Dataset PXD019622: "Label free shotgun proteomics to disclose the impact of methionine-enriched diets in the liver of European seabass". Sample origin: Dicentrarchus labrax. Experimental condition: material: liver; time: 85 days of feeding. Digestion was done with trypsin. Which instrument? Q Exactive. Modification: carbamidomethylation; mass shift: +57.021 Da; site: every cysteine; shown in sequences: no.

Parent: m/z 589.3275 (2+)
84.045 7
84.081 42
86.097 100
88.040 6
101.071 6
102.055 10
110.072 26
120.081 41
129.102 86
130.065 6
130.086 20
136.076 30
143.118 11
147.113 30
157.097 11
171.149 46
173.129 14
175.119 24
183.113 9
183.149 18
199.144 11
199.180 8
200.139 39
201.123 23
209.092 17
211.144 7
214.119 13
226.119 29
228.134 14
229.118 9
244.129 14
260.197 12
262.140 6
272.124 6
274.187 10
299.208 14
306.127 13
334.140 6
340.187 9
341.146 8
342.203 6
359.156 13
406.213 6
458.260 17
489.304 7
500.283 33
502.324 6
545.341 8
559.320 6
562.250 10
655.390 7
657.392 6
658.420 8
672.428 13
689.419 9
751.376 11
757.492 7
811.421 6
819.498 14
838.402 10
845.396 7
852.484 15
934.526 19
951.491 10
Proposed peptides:
1) DKDFAVEIIK (85%)
2) DKDFAIEVIK (10%)
Different peptides fit this precursor.
Mods: none | Chemical formula: C54H88N12O17 | Theoretical neutral mass: 1176.6390 Da | Backbone bonds with an ion: 6 of 9 | Neutral mass: 1176.640 Da
Peak labels (top candidate):
  147.113 y1
  260.197 y2
  502.324 y4
  672.428 y6
  819.498 y7
  934.526 y8
  244.129 b2
  359.156 b3
  129.102 y1-H2O
  130.086 y1-NH3
  226.119 b2-H2O
  341.146 b3-H2O
  88.040 a1
  334.140 int DFA
  342.203 int VEI
  84.045 Imm-E-H2O
  84.081 Imm-K-NH3
  86.097 Imm-L/I
  102.055 Imm-E
  120.081 Imm-F
Apparently also in the isolation window: VGGIYTVIQTK (2+, m/z 589.84): b2 157.097, b3 214.119, y4 489.304, y6 689.419, y7 852.484